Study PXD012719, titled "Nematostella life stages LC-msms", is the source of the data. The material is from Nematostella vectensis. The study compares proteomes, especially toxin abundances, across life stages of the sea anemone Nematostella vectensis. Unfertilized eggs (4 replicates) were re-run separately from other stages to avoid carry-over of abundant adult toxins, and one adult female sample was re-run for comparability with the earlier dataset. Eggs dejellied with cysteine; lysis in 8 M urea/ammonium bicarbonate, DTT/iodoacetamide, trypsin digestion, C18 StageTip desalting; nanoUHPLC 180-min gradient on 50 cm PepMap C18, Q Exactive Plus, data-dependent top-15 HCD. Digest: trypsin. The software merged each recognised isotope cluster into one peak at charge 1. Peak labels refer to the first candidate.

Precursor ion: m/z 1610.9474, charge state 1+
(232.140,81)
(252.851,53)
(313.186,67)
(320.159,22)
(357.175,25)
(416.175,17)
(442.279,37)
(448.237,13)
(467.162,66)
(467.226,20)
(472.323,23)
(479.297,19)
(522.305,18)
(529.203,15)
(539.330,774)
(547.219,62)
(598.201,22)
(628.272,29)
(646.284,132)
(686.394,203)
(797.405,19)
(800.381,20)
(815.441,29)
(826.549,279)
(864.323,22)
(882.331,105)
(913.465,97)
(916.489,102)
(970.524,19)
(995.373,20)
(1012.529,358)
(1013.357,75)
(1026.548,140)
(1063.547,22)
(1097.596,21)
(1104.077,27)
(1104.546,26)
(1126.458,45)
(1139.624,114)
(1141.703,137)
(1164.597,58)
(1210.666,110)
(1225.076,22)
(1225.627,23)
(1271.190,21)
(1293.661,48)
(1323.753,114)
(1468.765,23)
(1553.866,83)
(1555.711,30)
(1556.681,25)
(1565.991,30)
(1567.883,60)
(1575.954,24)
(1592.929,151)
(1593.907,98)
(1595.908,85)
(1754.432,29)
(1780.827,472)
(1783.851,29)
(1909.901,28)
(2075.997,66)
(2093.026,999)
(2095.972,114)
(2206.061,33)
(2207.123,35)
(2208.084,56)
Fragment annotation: 472.323 y_4 | 826.549 y_7 +QLI | 1141.703 y_10 +VSE | 913.465 b_8 | 1026.548 b_9 +L | 1139.624 b_10 +I | 1210.666 b_11 +A | 1323.753 b_12 +L | 1592.929 p-H2O | 1593.907 p-NH3 | 357.175 int. VQE
Sequences that fit: {"IVQEVSEQLIALLR": "confident, 99%"}
Monoisotopic mass: 1609.9403 Da
Share of listed intensity explained: 21%
Residues whose order the peaks leave open: I1-E4, V5-E7, L13-R14